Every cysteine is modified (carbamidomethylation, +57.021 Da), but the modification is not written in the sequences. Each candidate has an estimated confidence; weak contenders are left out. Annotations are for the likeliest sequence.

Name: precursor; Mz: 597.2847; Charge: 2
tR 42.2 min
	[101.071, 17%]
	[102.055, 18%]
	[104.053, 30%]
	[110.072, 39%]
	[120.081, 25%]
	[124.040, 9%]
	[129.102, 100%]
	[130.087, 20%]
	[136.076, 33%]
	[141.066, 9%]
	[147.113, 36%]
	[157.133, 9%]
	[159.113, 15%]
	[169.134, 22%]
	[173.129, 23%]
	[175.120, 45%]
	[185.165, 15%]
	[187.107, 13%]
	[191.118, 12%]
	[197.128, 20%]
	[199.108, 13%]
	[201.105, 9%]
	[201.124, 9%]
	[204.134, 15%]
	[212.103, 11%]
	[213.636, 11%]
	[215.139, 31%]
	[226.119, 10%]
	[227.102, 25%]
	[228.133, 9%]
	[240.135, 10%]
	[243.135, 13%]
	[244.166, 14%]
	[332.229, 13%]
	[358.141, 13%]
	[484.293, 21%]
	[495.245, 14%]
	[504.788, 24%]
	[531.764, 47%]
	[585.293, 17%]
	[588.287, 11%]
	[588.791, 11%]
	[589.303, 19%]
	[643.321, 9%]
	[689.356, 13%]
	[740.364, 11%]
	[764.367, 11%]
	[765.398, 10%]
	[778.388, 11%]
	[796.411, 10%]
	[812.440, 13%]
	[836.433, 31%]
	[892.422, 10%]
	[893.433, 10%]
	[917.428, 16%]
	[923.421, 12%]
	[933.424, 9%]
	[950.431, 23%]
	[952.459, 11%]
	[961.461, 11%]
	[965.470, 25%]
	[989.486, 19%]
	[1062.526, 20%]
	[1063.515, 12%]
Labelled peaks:
147.11	y1 +K
204.13	y2 +G
332.23	y3 +K
689.36	y7
836.43	y8 +F
965.47	y9 +E
1062.53	y10 +P
531.76	y10++
358.14	b3 +MPE
129.10	y1-H2O
130.09	y1-NH3
187.11	y2-NH3
201.11	a2
588.29	prec-H2O++
102.06	E immonium
104.05	M immonium
120.08	F immonium
588.79	prec-H2O++ 13C
Ranked matches:
1. MPEFNAGDKGK	almost certain
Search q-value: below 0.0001 | Protein: leucine--tRNA ligase (DPMN_112863, A0A9D4KH66) | Residues: 1122-1132 | Measured neutral mass: 1192.555 Da

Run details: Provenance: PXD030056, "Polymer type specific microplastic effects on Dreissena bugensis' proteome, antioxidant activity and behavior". The sample originates from Dreissena rostriformis bugensis. Experimental condition: material: digestive gland. The peptides come from proteins digested with trypsin. Measurements were performed with Q Exactive HF-X as the instrument.